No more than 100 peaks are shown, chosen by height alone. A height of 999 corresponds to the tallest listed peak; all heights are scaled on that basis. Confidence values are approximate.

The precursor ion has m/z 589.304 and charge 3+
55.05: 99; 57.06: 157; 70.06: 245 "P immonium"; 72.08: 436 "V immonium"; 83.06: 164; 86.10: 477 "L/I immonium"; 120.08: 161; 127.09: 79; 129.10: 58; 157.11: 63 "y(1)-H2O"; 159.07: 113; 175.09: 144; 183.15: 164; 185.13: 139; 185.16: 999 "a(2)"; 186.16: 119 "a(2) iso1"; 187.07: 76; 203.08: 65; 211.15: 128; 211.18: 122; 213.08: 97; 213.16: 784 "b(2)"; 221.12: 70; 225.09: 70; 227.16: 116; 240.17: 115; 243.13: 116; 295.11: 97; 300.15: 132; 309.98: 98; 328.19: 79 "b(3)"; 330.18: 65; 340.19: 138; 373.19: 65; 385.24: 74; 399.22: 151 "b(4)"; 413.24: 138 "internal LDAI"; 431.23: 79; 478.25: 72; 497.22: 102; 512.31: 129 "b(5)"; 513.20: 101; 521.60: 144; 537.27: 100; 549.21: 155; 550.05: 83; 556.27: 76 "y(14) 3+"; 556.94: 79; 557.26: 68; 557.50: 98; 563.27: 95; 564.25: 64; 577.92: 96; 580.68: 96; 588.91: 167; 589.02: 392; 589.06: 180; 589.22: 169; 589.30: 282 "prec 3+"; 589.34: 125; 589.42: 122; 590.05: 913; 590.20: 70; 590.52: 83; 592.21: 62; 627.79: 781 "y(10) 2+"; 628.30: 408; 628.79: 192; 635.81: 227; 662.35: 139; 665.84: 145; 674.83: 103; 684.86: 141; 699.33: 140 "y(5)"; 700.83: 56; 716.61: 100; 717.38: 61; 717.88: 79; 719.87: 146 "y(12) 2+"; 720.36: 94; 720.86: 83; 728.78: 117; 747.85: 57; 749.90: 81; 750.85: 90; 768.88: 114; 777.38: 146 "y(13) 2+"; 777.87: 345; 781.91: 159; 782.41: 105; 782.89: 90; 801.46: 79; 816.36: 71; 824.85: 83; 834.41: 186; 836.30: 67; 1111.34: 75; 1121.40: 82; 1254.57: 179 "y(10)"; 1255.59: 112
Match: VLDAIPDETLHSYHR
Confidence: fairly confident
Mods: none
Elemental formula: C78H120N22O25
Theoretical neutral mass: 1764.8795 Da
Backbone bonds with an ion: 6 of 14
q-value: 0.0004
Residues the ladder does not order: P6-L10, H11-R15

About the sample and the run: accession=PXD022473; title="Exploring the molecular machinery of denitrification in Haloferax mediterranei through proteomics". The sample was obtained from Haloferax mediterranei ATCC 33500. Experimental condition: strain: R-4 (ATCC 33500); material: membrane fraction (detergent micelles); genotype: wild type; treatment: anaerobic with 50 mM nitrate (denitrifying); time: 6 days anaerobic incubation; medium: 20% salt water with 0.5% yeast extract; extract: Triton X-100 solubilised membrane proteins; method: reversed-phase peptide LC, positive ESI QTOF, Auto MS/MS. The protease here was trypsin. Fragmentation | CID.